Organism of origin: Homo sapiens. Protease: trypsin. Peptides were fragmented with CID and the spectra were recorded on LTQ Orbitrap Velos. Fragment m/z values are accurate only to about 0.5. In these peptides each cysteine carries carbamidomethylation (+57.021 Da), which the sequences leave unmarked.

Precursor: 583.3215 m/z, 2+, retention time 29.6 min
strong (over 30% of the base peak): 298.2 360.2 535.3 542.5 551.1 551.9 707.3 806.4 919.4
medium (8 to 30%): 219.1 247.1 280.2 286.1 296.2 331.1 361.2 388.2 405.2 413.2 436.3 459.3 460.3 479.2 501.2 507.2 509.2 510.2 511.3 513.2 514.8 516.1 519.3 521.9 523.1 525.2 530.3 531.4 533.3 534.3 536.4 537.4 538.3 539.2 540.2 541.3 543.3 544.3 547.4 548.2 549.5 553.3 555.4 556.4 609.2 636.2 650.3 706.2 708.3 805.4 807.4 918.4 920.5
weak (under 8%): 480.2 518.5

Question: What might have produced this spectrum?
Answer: M[Oxidation]VLVGDVK[Label:13C(6)15N(2)]DR[Label:13C(6)15N(4)], probability 99%

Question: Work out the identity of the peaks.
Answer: y6 (707.3), y7 (806.4), b3 (360.2), y8 (919.4), y4 (535.3), y8(2+) (460.3), y6 isotope (708.3), y7 isotope (807.4), y8 isotope (920.5), b2 (247.1), a2 (219.1), y4 isotope (536.4), b3 isotope (361.2), y5 (650.3), y3 (436.3), b4 (459.3)